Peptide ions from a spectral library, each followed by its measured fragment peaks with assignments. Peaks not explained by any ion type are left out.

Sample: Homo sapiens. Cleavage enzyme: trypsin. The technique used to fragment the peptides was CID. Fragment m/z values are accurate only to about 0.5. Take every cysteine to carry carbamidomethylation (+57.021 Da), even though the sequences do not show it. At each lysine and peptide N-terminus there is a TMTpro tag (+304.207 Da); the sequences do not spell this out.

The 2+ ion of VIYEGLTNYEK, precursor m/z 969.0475
376.44 36 a1
404.43 84 b1
451.48 61 y1
517.54 77 b2
680.57 45 b3
743.65 40 y3
809.65 76 b4
857.67 52 y4
866.71 40 b5
958.76 38 y5
960.11 52 precursor-H2O²⁺
979.70 40 b6
1080.91 34 b7
1128.91 100 y7
1194.96 34 b8
1257.92 41 y8
1357.94 41 b9
1421.10 89 y9
1534.13 96 y10
Conf.: 99%

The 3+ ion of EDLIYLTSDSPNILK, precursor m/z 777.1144
444.97 16 y5²⁺
451.31 44 y1
452.26 8 y1 iso1
526.54 9 b6²⁺
564.43 61 y2
565.47 19 y2 iso1
576.95 10 b7²⁺
662.40 9 b3
721.61 25 b10²⁺
874.61 25 b13-H2O²⁺
883.78 100 b13²⁺
888.69 15 y5
938.59 12 b5
939.78 17 y14-H2O²⁺ or b14²⁺
975.59 9 y6
1051.68 10 b6
1152.71 8 b7
1441.88 9 b10
Conf.: 99%